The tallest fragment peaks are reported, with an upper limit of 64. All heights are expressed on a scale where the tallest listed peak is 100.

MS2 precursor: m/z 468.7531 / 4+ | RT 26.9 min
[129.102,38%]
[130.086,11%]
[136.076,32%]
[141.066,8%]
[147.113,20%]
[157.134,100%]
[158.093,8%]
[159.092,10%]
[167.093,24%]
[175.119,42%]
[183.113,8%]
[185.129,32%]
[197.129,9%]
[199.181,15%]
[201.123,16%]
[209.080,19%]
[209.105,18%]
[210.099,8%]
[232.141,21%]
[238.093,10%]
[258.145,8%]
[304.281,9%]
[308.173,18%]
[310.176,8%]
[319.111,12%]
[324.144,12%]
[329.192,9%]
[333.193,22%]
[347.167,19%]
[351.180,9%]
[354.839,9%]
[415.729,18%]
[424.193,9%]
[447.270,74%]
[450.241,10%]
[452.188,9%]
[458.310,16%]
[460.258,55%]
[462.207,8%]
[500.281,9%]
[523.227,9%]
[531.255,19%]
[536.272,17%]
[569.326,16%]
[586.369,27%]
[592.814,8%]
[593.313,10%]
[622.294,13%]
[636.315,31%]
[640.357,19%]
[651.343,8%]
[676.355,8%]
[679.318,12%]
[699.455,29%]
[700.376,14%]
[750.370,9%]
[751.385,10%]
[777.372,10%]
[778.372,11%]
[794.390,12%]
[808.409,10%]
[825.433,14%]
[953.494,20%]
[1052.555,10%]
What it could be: {"AILAENHAVGAGQAVHWK": "90%"}
Molecular formula: C84H130N26O23
Monoisotopic mass: 1870.9802 Da
Explained intensity: 36%
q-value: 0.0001
Protein: Tsp1 domain TSP12 (Precursor),related protein (TGGT1_279420, S7UHN0)
Protein's organism: Toxoplasma gondii
Neutral mass: 1870.983 Da
Stretches of unproven order: A1-I2, L3-A8, G10-A11, G12-Q13, V15-H16
Identified fragments: y1-18 (129.102), y1-17 (130.086), y1 (147.113), a2 (157.134), Imm-W (159.092), b2 (185.129), internal HAV (308.173), y2 (333.193), internal AENH (452.188), b9^2 (460.258), y4 (569.326), y5 (640.357), y6-17 (751.385), y7-17 (808.409), y7 (825.433), y9 (953.494), y10 (1052.555)

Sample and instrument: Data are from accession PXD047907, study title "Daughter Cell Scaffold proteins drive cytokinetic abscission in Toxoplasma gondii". The sample analysed here came from Toxoplasma gondii GT1. Sample details: material: tachyzoites. Digestion: trypsin. These spectra were measured on Q Exactive.